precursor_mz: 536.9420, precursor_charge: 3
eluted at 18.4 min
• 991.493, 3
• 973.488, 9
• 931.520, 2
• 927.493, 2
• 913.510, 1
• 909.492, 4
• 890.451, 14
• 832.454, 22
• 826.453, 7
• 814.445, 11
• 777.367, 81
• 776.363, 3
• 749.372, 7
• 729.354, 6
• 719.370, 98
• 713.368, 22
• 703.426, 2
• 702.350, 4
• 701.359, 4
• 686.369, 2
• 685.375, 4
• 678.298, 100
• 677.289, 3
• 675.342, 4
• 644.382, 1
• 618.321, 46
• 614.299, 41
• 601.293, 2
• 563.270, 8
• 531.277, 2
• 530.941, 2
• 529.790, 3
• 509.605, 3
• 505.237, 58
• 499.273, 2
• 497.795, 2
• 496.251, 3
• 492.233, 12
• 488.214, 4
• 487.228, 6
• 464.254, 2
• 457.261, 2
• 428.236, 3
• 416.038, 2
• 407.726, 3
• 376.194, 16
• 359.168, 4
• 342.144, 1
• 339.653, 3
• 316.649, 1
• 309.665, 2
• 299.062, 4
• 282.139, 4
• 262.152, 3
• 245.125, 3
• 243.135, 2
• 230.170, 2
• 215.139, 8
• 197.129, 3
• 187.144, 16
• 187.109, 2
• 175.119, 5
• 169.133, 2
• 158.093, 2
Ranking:
  [TMT6plex]-M[Oxidation]DADVLTIENSR | 0.99
PTMs: a TMT 6/10/11-plex tag on the N-terminus and oxidation on M1 | Calculated monoisotopic mass: 1607.8028 Da | Share of listed intensity explained: 91% | Measured neutral mass: 1607.804 Da | Residues the ladder does not order: M1-D2
Interpreted peaks: 158.093 -> y1-NH3+; 175.119 -> y1+; 187.144 -> internal-LT-CO; 197.129 -> internal-LT-H2O; 215.139 -> internal-LT; 230.170 -> tag ion; 243.135 -> internal-IE; 245.125 -> y2-NH3+; 262.152 -> y2+; 309.665 -> y5++; 359.168 -> y3-NH3+; 376.194 -> y3+; 407.726 -> y7-H2O++; 428.236 -> b2-CH4SO+; 457.261 -> y8-H2O++; 487.228 -> y4-H2O+; 488.214 -> y4-NH3+; 492.233 -> b2+; 499.273 -> b3-CH4SO+; 505.237 -> y4+; 530.941 -> p-H2O+++; 531.277 -> p-H2O+++ isotope; 563.270 -> b3+; 601.293 -> y5-NH3+; 614.299 -> b4-CH4SO+; 618.321 -> y5+; 678.298 -> b4+; 701.359 -> y6-H2O+; 713.368 -> b5-CH4SO+; 719.370 -> y6+; 749.372 -> a5+; 777.367 -> b5+; 814.445 -> y7-H2O+; 826.453 -> b6-CH4SO+; 832.454 -> y7+; 890.451 -> b6+; 913.510 -> y8-H2O+; 931.520 -> y8+; 973.488 -> b7-H2O+; 991.493 -> b7+

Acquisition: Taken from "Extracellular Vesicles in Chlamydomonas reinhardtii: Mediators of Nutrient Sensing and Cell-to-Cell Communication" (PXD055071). The sample derives from Chlamydomonas reinhardtii. Experimental condition: material: extracellular vesicles from culture medium. Proteins were subjected to digestion with trypsin. The mass spectrometer used was Orbitrap Fusion, with HCD as the fragmentation method.